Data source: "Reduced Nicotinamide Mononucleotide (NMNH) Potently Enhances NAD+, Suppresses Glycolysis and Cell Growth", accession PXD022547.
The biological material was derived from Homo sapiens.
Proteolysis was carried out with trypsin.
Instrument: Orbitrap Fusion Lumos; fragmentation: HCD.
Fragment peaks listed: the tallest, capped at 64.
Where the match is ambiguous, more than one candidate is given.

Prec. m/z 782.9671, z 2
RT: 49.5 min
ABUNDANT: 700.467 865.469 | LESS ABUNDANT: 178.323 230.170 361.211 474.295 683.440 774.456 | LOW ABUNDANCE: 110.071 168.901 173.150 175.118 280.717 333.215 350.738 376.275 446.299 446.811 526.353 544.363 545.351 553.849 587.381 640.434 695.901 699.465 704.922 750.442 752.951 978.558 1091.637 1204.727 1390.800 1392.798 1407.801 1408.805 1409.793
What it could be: {"[+229.1629]-MLIYDPAK[+229.1629]R": 0.99}
PTMs: a TMT 6/10/11-plex tag on the N-terminus and a TMT 6/10/11-plex tag on K8 | Monoisotopic mass: 1563.9213 Da | Precursor error: -1.0 ppm | Matched intensity: 77% | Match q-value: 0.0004 | Source protein: Cyclin-dependent kinase 1 (CDK1, P06493) | Residues: 267-275 | Species: Homo sapiens | Observed mass: 1563.920 Da
Peak labels: y1 +R (175.118), y4 +PAK[+229.1629] (700.467), y4++ (350.738), y6 +YD (978.558), y7 +I (1091.637), y8 +L (1204.727), b1 +[+229.1629]-M (361.211), b2 +L (474.295), b3 +I (587.381), b4 +Y (750.442), b5 +D (865.469), y4-NH3 (683.440), a1 (333.215), a2 (446.299), parent-NH3++ (774.456), internal PAK[+229.1629] (526.353), tag ion (230.170)